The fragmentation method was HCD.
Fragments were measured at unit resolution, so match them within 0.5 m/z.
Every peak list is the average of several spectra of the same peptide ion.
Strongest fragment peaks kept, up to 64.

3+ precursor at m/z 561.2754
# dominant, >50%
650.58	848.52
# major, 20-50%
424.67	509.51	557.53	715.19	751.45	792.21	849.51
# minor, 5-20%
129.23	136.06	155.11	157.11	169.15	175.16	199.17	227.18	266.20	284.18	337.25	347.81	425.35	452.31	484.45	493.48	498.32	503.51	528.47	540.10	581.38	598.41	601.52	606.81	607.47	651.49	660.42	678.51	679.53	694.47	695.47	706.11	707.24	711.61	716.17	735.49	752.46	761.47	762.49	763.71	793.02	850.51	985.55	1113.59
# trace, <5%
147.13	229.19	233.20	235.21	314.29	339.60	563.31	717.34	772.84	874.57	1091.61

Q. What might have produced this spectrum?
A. VGPESVGAHPGPVC(+57.02)YR
Match probability: 99%

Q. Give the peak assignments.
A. 175.16 y1, 498.32 y3, 694.47 y5, 347.81 y5 2+, 751.45 y6, 848.52 y7, 424.67 y7 2+, 985.55 y8, 493.48 y8 2+, 1113.59 y10, 557.53 y10 2+, 606.81 y11 2+, 650.58 y12 2+, 715.19 y13 2+, 763.71 y14 2+, 509.51 y14 3+, 792.21 y15 2+, 706.11 y13-H2O 2+, 452.31 b5-H2O, 129.23 a2, 136.06 Imm-Y, 695.47 y5 isotope, 752.46 y6 isotope, 849.51 y7 isotope

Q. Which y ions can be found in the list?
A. y1, y3, y5, y6, y7, y8, y10, y11, y12, y13, y14 and y15.

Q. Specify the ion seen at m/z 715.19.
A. The peak at m/z 715.19 belongs to y13 2+, i.e. the last 13 residues (ESVGAHPGPVCYR), charge 2+.